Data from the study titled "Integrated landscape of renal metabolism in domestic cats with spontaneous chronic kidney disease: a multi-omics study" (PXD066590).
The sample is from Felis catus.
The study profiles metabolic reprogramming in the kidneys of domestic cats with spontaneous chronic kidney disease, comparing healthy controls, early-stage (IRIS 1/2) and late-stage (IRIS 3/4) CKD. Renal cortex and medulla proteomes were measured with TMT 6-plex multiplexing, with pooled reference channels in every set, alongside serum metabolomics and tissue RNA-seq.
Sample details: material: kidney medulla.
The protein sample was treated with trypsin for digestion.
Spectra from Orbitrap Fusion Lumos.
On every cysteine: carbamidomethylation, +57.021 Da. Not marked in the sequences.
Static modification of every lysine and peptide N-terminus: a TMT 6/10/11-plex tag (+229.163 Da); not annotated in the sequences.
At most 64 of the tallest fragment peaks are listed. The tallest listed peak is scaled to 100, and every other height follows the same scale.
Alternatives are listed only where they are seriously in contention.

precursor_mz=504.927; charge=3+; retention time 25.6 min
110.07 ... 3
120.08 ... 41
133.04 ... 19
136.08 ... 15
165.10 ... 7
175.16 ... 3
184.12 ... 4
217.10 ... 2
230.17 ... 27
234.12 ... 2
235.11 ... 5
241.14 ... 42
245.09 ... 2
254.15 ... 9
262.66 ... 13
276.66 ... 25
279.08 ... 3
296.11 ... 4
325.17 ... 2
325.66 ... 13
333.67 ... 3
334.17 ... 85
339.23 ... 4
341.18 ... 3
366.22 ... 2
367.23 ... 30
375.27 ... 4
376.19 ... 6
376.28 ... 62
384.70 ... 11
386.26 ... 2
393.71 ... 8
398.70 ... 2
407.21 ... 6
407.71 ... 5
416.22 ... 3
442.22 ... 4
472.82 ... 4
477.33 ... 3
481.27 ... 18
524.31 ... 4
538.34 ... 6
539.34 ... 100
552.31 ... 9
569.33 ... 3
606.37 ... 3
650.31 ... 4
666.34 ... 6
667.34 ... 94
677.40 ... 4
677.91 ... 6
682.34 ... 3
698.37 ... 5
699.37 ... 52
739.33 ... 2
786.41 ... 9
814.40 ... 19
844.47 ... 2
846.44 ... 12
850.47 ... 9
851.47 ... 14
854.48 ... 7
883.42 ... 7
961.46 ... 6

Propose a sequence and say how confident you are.
HNADFCYK (0.99)

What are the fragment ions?
ion	m/z
y2	539.34
b4	667.34
b4²⁺	334.17
y1	376.28
y3	699.37
b2²⁺	241.14
F immonium	120.08
b1	367.23
tag ion	230.17
b3²⁺	276.66
C(cam) immonium	133.04
b5	814.40
b2	481.27
Y immonium	136.08
b4-NH3²⁺	325.66
y4	846.44
a5	786.41
b3	552.31
y5	961.46
b5²⁺	407.71
b1²⁺	184.12
a1	339.23
b4-NH3	650.31
a3	524.31
y3-NH3	682.34
H immonium	110.07
b5-H2O²⁺	398.70
b4-H2O²⁺	325.17

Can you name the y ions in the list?
y1, y2, y3, y4 and y5.

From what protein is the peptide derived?
Sorbitol dehydrogenase (SORD, A0ABI8A7R5), residues 134 to 141.